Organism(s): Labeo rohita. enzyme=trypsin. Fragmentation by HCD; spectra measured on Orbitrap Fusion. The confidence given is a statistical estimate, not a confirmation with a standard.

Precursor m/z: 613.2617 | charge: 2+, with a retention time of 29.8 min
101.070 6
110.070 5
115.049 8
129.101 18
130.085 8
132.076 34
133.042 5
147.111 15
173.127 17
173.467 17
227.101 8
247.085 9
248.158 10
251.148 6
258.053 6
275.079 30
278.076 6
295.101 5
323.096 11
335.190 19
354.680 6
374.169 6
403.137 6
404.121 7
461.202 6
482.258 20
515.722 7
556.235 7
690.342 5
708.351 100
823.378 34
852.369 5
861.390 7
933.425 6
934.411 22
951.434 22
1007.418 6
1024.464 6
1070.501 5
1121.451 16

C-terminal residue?
Lysine, symbol K.

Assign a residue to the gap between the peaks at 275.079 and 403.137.
Spacing 128.058 -> glutamine (Q), residue mass 128.059.

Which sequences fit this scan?
NC(+57.02)QDPEFSTK, probability 0.99

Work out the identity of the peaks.
Q immonium: 101.070
y1-H2O: 129.101
y1-NH3: 130.085
C(cam) immonium: 133.042
y1: 147.111
internal-PE: 227.101
a2: 247.085
y2: 248.158
b2-NH3: 258.053
b2: 275.079
y3: 335.190
y6^2: 354.680
internal-PEF: 374.169
b3: 403.137
internal-C(+57.02)QD: 404.121
internal-PEFS: 461.202
y4: 482.258
y9^2: 556.235
y6-H2O: 690.342
y6: 708.351
y7: 823.378
y8-H2O: 933.425
y8-NH3: 934.411
y8: 951.434

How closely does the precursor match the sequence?
The m/z calculates to 613.2613, so the error is +0.6 ppm.